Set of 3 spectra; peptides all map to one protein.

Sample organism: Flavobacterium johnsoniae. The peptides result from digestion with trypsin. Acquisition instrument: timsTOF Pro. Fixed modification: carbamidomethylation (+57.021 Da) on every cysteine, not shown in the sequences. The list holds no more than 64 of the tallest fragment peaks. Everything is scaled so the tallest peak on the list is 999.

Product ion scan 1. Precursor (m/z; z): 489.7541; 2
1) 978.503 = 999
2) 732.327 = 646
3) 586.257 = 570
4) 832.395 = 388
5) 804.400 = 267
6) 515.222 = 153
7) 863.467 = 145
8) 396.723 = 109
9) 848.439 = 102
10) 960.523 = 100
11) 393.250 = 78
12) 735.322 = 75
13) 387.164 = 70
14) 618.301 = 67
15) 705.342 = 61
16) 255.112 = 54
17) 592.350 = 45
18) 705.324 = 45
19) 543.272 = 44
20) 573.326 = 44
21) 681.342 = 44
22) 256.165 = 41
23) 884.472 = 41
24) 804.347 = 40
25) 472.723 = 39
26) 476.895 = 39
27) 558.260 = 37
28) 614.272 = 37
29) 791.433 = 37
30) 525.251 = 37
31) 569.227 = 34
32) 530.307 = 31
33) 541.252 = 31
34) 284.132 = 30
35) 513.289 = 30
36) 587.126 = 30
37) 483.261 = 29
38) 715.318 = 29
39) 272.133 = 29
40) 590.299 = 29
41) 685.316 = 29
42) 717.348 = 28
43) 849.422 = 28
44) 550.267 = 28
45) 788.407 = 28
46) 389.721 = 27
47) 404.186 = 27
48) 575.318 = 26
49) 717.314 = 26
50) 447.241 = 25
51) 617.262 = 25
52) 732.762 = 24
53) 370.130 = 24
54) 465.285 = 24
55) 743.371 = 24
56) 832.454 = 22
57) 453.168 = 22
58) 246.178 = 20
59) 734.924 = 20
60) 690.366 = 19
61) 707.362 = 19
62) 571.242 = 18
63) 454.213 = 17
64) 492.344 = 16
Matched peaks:
y(2): 246.178
y(3): 393.250
y(5): 592.350
y(6): 707.362
y(7): 863.467
b(2): 272.133
b(3): 387.164
b(4): 515.222
b(5): 586.257
b(7): 832.395
y(5)-17: 575.318
b(2)-17: 255.112
b(3)-17: 370.130
b(5)-17: 569.227
b(6)-18: 715.318
a(5): 558.260
a(7): 804.400
precursor: 978.503
Interpretation: DRDQAFVK (firm)

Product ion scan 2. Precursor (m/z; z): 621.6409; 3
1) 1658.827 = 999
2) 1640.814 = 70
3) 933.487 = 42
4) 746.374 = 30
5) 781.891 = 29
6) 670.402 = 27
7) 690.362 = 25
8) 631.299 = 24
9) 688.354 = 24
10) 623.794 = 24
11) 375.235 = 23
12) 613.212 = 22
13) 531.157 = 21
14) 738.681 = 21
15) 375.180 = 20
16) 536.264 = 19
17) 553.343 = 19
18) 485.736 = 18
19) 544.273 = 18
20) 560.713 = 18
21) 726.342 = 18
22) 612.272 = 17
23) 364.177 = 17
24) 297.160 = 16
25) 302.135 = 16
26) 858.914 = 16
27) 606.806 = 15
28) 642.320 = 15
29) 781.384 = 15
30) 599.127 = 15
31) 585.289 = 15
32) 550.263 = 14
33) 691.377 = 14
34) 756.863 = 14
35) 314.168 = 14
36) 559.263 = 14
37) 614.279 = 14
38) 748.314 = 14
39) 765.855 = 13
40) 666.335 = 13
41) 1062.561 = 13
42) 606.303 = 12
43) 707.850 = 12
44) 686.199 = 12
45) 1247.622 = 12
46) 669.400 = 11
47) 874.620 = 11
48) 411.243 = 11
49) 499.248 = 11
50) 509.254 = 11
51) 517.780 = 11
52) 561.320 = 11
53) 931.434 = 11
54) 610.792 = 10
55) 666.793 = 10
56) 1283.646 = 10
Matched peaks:
y(5): 561.320
y(6): 690.362
y(8): 933.487
y(11): 1247.622
y(12)^2: 688.354
y(14)^2: 781.384
y(15): 1658.827
b(16)^2: 858.914
y(15)-18: 1640.814
int AET: 302.135
int ELA: 314.168
y(14)^2+i: 781.891
Interpretation: GFPADKNAEDKELAETK (firm)

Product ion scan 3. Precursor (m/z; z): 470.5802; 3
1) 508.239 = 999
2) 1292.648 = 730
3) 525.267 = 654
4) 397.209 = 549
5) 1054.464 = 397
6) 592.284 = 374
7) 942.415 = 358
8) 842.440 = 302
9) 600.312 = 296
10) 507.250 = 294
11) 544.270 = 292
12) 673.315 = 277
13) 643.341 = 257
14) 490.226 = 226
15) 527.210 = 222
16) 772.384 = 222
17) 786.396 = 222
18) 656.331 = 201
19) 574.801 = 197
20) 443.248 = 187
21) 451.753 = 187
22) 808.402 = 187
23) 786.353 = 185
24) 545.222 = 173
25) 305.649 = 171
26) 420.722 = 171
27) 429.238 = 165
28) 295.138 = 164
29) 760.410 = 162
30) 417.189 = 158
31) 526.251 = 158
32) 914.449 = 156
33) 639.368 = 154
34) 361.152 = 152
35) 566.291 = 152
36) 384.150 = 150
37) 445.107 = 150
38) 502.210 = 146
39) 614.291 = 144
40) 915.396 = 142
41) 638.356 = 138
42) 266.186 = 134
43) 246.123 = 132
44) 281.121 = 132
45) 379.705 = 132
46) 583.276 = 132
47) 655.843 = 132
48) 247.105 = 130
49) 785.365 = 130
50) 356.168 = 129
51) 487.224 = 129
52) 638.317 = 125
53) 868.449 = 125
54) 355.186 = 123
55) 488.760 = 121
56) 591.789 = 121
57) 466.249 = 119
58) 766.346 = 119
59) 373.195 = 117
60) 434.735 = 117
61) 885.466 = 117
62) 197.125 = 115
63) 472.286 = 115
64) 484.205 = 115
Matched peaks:
y(3): 397.209
y(4): 525.267
y(5): 638.356
y(9): 1054.464
y(10)^2: 591.789
b(6): 643.341
b(7): 772.384
b(8): 885.466
y(4)-18: 507.250
y(4)-17: 508.239
y(10)-17^2: 583.276
y(11)-18: 1292.648
b(8)-17: 868.449
Interpretation: VKKDGDELQYSK (firm)

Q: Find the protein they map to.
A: Calcineurin-like phosphoesterase (SAMN05444388_102505, A0A1M5JGP1).

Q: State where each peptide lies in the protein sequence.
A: GFPADKNAEDKELAETK (103-119), DRDQAFVK (648-655), VKKDGDELQYSK (795-806).

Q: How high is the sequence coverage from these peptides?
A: 37 out of 1243 residues (3%).